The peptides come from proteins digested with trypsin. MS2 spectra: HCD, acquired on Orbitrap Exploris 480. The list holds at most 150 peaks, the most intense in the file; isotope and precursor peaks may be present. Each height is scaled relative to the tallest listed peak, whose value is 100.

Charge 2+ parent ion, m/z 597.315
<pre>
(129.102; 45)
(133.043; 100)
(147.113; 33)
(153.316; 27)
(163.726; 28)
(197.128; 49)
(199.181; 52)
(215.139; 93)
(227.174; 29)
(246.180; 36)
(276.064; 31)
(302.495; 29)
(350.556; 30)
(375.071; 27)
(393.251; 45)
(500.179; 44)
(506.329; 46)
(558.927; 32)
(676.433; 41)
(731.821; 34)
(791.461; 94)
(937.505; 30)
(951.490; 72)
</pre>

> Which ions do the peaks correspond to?
147.113  y1 +K
246.180  y2 +V
393.251  y3 +F
506.329  y4 +L
676.433  y6 +AV
791.461  y7 +D
951.490  y8 +C(cam)
129.102  y1-H2O
500.179  b4-H2O
215.139  a2
276.064  int. C(cam)D
133.043  imm(C(cam))

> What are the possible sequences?
ELC(cam)DAVLFVK
Estimated probability: 0.99

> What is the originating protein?
BTB domain-containing protein (ivns-1, Q21854), residues 92 to 101.

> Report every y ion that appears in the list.
y1, y2, y3, y4, y6, y7 and y8.

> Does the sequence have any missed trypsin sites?
Missed sites: 0.